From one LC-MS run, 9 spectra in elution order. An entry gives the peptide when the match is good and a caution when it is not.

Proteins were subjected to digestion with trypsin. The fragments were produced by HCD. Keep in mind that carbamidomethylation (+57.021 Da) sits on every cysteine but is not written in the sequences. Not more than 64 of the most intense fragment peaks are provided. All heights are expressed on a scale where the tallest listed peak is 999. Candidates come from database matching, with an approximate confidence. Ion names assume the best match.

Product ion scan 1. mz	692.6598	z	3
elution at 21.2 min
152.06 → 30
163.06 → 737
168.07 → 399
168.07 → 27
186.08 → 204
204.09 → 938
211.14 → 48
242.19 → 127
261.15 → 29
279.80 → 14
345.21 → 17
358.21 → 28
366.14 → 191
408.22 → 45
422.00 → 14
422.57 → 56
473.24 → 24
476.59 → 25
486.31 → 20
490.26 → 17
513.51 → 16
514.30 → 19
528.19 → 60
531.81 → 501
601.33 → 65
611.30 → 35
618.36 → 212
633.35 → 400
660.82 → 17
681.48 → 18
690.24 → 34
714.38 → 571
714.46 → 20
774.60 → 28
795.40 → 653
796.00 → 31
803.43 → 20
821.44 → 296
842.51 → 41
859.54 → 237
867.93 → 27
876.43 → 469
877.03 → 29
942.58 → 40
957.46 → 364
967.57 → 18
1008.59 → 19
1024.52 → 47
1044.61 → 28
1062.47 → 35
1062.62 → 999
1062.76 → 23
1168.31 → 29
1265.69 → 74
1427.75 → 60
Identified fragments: 261.15: y(2) | 408.22: y(3) | 618.36: y(5) | 242.19: b(2) | 601.33: y(5)-NH3 | 168.07: oxonium HexNAc-2H2O | 186.08: oxonium HexNAc-H2O | 204.09: oxonium HexNAc | 366.14: oxonium HexHexNAc | 422.57: Y2+++ | 476.59: Y3+++ | 528.19: oxonium Hex2HexNAc | 531.81: Y1++ | 633.35: Y2++ | 714.38: Y3++ | 795.40: Y4++ | 859.54: Y0 | 876.43: Y5++ | 1062.62: Y1 | 1265.69: Y2 | 1427.75: Y3 | 211.14: internal PL | 358.21: internal PLF | 486.31: internal KPLF
Candidates, best first: {"LKPLFN[Glycan:HexNAc2Hex5]K": "90%"}

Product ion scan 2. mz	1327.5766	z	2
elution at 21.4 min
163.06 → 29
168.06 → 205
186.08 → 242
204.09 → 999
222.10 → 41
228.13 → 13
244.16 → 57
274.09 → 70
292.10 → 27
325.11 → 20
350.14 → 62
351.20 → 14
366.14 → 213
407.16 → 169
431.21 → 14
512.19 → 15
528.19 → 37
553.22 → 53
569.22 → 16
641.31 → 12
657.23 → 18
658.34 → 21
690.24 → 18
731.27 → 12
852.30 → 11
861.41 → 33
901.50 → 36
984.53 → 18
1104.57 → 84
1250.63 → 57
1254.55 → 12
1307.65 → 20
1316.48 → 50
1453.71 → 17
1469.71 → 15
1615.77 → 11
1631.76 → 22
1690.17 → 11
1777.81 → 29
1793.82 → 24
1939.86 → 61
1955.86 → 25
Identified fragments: 244.16: y(2) | 228.13: b(2) | 658.34: b(6) | 641.31: b(6)-NH3 | 168.06: oxonium HexNAc-2H2O | 186.08: oxonium HexNAc-H2O | 204.09: oxonium HexNAc | 366.14: oxonium HexHexNAc | 512.19: oxonium HexHexNAcFuc | 528.19: oxonium Hex2HexNAc | 901.50: Y0 | 1104.57: Y1 | 1250.63: Y1+Fuc | 1307.65: Y2 | 1453.71: Y2+Fuc | 1469.71: Y3 | 1631.76: Y4 | 1793.82: Y5 | 431.21: internal LTTD
Candidates, best first: {"LNLTTDPK with an N-glycan of about 1753 Da, composition not settled": "90%"}

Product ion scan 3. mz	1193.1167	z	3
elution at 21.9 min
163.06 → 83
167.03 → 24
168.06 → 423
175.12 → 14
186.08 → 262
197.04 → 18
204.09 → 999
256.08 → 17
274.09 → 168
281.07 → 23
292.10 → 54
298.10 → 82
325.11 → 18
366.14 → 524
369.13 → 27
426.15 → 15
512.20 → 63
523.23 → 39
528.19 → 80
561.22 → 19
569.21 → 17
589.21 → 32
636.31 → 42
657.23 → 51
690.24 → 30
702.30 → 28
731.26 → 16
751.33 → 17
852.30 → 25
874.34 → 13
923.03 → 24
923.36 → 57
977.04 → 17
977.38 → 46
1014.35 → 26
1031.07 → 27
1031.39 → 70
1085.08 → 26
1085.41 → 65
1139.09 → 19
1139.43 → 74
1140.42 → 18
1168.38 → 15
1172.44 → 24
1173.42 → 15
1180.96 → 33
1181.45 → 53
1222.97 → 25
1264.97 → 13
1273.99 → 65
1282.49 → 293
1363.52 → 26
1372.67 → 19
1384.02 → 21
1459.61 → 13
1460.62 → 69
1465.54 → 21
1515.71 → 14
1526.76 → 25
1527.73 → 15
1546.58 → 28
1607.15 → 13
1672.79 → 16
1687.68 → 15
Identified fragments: 175.12: y(1) | 523.23: y(4) | 636.31: y(5) | 751.33: y(6) | 298.10: b(2) | 369.13: b(3) | 426.15: b(4) | 589.21: b(5) | 702.30: b(6) | 874.34: b(8) | 561.22: a(5) | 168.06: oxonium HexNAc-2H2O | 186.08: oxonium HexNAc-H2O | 204.09: oxonium HexNAc | 366.14: oxonium HexHexNAc | 528.19: oxonium Hex2HexNAc | 923.03: Y2+++ | 977.04: Y3+++ | 1031.07: Y4+++ | 1085.08: Y5+++ | 1180.96: Y0++ | 1282.49: Y1++ | 1384.02: Y2++ | 977.38: Y3+++ 13C | 1031.39: Y4+++ 13C | 1085.41: Y5+++ 13C | 1181.45: Y0++ 13C
Candidates, best first: {"CHAGYIGDNCNCSTDISTCR carrying about 1216 Da of N-glycan of unsettled composition": "90%"}

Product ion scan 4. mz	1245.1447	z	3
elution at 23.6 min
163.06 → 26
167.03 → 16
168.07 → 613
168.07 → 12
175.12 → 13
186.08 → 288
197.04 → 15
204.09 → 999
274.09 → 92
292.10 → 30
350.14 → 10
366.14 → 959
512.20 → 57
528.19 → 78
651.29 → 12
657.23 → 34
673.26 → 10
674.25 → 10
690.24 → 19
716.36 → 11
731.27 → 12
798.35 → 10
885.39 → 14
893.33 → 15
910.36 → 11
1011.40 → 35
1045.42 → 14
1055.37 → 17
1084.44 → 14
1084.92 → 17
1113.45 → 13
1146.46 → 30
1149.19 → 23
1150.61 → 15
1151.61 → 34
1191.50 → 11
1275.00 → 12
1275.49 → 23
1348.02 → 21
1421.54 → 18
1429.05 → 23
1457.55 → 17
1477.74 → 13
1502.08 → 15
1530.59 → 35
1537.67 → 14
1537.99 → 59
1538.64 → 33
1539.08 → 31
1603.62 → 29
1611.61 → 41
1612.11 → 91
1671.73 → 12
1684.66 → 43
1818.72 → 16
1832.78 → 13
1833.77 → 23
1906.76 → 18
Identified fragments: 175.12: y(1) | 651.29: y(6) | 798.35: y(7) | 885.39: y(8) | 1045.42: y(9) | 1146.46: y(10) | 673.26: b(6) | 168.07: oxonium HexNAc-2H2O | 186.08: oxonium HexNAc-H2O | 204.09: oxonium HexNAc | 366.14: oxonium HexHexNAc | 512.20: oxonium HexHexNAcFuc | 528.19: oxonium Hex2HexNAc | 1011.40: Y1++ | 1084.44: Y1+Fuc++ | 1275.00: Y4++ | 1818.72: Y0 | 1275.49: Y4++ 13C
Candidates, best first: {"DPCSNVTCSFGSTCAR, glycosylated (about 1915 Da of glycan, composition uncertain)": "90%"}

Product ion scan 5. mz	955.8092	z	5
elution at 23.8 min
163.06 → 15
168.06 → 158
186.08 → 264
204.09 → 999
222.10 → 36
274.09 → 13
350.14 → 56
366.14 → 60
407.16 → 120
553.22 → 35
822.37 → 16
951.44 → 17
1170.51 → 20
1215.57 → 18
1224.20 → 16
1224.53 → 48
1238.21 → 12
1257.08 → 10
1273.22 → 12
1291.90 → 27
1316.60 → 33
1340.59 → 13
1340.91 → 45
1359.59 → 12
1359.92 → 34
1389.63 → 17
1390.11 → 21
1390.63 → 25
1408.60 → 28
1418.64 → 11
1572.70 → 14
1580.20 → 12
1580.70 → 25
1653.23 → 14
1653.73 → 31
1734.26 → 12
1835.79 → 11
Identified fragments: nothing assigned
Candidates, best first: unassigned

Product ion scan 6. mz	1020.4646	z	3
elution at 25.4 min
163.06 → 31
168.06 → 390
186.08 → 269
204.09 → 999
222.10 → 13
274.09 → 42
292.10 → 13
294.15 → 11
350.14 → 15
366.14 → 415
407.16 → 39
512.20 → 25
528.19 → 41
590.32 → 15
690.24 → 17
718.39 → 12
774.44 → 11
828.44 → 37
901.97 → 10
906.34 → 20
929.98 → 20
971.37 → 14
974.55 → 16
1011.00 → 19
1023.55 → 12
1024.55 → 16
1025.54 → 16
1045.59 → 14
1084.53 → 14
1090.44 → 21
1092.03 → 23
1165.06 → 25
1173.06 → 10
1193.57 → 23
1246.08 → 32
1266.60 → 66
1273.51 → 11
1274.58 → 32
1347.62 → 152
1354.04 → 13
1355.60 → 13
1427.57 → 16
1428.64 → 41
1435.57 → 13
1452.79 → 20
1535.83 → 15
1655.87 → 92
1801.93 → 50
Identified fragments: 590.32: y(6) | 774.44: y(8) | 974.55: y(10) | 1045.59: y(11) | 294.15: b(3) | 168.06: oxonium HexNAc-2H2O | 186.08: oxonium HexNAc-H2O | 204.09: oxonium HexNAc | 366.14: oxonium HexHexNAc | 512.20: oxonium HexHexNAcFuc | 528.19: oxonium Hex2HexNAc | 828.44: Y1++ | 929.98: Y2++ | 1011.00: Y3++ | 1092.03: Y4++ | 1173.06: Y5++ | 1452.79: Y0 | 1655.87: Y1 | 1801.93: Y1+Fuc
Candidates, best first: {"GVHNASLALSASIGR carrying about 1607 Da of N-glycan of unsettled composition": "90%"}

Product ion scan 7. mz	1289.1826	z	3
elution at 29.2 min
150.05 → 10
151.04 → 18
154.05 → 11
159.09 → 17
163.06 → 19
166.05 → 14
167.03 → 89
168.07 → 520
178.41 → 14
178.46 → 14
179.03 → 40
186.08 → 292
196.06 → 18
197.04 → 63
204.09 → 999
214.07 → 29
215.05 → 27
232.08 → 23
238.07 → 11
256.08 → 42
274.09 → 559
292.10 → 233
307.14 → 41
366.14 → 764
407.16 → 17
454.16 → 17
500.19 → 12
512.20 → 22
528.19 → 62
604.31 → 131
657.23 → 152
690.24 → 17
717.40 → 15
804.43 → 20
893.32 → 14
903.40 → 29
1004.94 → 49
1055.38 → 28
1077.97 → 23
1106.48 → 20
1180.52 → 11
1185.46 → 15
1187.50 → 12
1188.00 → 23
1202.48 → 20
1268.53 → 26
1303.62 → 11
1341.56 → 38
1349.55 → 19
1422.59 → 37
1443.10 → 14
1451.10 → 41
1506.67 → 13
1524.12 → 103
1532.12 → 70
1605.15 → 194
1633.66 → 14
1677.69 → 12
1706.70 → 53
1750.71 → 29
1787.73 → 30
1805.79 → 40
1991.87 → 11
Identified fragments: 307.14: y(2) | 604.31: y(5) | 717.40: y(6) | 804.43: y(7) | 1303.62: y(11) | 1202.48: b(10) | 1185.46: b(10)-NH3 | 168.07: oxonium HexNAc-2H2O | 186.08: oxonium HexNAc-H2O | 204.09: oxonium HexNAc | 274.09: oxonium NeuAc-H2O | 292.10: oxonium NeuAc | 366.14: oxonium HexHexNAc | 512.20: oxonium HexHexNAcFuc | 528.19: oxonium Hex2HexNAc | 657.23: oxonium HexHexNAcNeuAc | 903.40: Y0++ | 1004.94: Y1++ | 1077.97: Y1+Fuc++ | 1106.48: Y2++ | 1187.50: Y3++ | 1268.53: Y4++ | 1349.55: Y5++ | 1805.79: Y0 | 500.19: internal PCNQ | 159.09: imm(W) | 1188.00: Y3++ 13C
Candidates, best first: {"WNDSPCNQSLPSICK + an N-glycan of composition HexNAc4Hex5Fuc1NeuAc1 (+2059.735 Da) (site open)": "90%"}

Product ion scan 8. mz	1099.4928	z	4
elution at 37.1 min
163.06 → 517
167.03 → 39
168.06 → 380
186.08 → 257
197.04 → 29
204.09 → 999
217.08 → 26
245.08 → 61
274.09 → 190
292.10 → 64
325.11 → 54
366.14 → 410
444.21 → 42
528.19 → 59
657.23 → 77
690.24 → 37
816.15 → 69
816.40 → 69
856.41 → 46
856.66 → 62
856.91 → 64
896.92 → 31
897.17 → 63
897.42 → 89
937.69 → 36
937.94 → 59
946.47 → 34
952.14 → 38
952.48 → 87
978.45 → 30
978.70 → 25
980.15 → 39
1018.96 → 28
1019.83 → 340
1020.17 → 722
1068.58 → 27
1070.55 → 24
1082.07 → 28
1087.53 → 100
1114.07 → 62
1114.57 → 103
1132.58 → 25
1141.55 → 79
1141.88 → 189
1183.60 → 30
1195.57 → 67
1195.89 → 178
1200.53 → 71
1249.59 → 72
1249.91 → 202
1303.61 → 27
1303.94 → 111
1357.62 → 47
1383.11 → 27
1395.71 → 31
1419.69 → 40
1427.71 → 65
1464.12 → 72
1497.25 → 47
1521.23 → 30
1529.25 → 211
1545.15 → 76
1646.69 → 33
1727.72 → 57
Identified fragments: 946.47: y(7) | 1132.58: y(9) | 1070.55: y(18)++ | 1114.07: y(19)++ | 245.08: b(2) | 1068.58: y(9)-CH4SO | 1114.57: y(9)-H2O | 1183.60: y(10)-CH4SO | 1082.07: y(19)-CH4SO++ | 1249.59: b(12)-NH3 | 896.92: b(17)-NH3++ | 217.08: a(2) | 168.06: oxonium HexNAc-2H2O | 186.08: oxonium HexNAc-H2O | 204.09: oxonium HexNAc | 366.14: oxonium HexHexNAc | 528.19: oxonium Hex2HexNAc | 856.41: Y3++++ | 952.14: Y0+++ | 1019.83: Y1+++ | 1087.53: Y2+++ | 1141.55: Y3+++ | 1195.57: Y4+++ | 1427.71: Y0++ | 1529.25: Y1++ | 856.66: Y3++++ 13C | 856.91: Y3++++ 13C2 | 952.48: Y0+++ 13C | 1020.17: Y1+++ 13C | 1141.88: Y3+++ 13C | 1195.89: Y4+++ 13C
Candidates, best first: {"DEIGNVSTSHLLILDDSVEM[Oxidation]EIRPR with an N-glycan of about 1541 Da, composition not settled": "90%"}

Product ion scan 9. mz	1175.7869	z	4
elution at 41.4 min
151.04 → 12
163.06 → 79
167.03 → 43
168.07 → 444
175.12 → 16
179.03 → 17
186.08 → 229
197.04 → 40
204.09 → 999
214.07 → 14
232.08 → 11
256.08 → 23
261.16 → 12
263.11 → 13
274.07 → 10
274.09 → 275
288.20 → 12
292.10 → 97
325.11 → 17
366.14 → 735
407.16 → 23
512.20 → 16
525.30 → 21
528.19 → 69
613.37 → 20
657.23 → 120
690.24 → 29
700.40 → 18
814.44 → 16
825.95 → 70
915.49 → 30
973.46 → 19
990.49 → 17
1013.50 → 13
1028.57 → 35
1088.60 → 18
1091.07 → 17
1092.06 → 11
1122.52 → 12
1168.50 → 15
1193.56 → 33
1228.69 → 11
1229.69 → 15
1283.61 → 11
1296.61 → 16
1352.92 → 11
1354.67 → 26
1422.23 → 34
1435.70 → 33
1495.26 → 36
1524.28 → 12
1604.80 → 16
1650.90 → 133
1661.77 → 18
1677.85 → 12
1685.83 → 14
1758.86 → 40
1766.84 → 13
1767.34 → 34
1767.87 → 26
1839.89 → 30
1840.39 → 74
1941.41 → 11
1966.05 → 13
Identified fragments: 175.12: y(1) | 288.20: y(2) | 613.37: y(5) | 700.40: y(6) | 814.44: y(7) | 915.49: y(8) | 1028.57: y(9) | 1228.69: y(11) | 1650.90: y(15) | 825.95: y(15)++ | 990.49: b(9) | 973.46: b(9)-NH3 | 1296.61: b(12)-NH3 | 168.07: oxonium HexNAc-2H2O | 186.08: oxonium HexNAc-H2O | 204.09: oxonium HexNAc | 274.09: oxonium NeuAc-H2O | 292.10: oxonium NeuAc | 366.14: oxonium HexHexNAc | 512.20: oxonium HexHexNAcFuc | 528.19: oxonium Hex2HexNAc | 657.23: oxonium HexHexNAcNeuAc | 1422.23: Y1++ | 1495.26: Y1+Fuc++ | 1604.80: Y3++ | 1685.83: Y4++ | 525.30: internal PITNV | 1229.69: y(11) 13C
Candidates, best first: {"SN[Glycan:HexNAc4Hex5Fuc1NeuAc1]YTPITNVPPEVTVLTNSPVELR": "90%"}